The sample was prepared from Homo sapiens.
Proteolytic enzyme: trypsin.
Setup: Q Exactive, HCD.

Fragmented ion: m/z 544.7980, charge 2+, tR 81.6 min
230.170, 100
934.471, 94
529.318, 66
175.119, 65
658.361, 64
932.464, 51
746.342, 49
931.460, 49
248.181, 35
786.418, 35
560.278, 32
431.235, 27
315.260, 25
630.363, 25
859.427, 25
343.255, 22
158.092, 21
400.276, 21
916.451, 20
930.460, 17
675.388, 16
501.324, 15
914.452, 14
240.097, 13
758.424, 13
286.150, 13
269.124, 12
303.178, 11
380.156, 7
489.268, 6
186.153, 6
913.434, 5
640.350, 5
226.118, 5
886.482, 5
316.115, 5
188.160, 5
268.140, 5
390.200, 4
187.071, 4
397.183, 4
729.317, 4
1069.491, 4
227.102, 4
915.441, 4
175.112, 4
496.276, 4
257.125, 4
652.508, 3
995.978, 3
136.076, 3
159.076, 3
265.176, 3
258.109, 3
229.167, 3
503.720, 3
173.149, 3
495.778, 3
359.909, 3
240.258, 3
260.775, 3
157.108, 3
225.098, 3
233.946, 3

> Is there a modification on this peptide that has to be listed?
Yes, specifically a TMT 6/10/11-plex tag on the N-terminus.

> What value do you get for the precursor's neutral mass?
Computed: 1087.581 Da. Method: (m/z − 1.00728) × 2.

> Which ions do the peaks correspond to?
175.12	y1 +R
303.18	y2 +Q
431.24	y3 +Q
560.28	y4 +E
746.34	y6 +GE
343.26	b1 +(+229.16)-L
400.28	b2 +G
529.32	b3 +E
658.36	b4 +E
786.42	b5 +Q
157.11	y1-H2O
158.09	y1-NH3
286.15	y2-NH3
729.32	y6-NH3
640.35	b4-H2O
315.26	a1
501.32	a3
630.36	a4
758.42	a5
159.08	internal GE-CO
187.07	internal GE
240.10	internal EQ-H2O
257.13	internal QQ
258.11	internal EQ
316.12	internal GEE
230.17	intact tag

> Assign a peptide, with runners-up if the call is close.
(+229.16)-LGEEQQR
Chance of being right: 99%

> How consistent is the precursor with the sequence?
The expected m/z is 544.7985, making the error -0.9 ppm.

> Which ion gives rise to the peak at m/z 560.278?
The signal at m/z 560.278 corresponds to y4, namely the last 4 residues (EQQR), charge 1+.

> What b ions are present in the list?
b1, b2, b3, b4 and b5.

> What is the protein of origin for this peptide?
Probable E3 ubiquitin-protein ligase IRF2BPL (IRF2BPL, Q9H1B7), residues 560 to 566.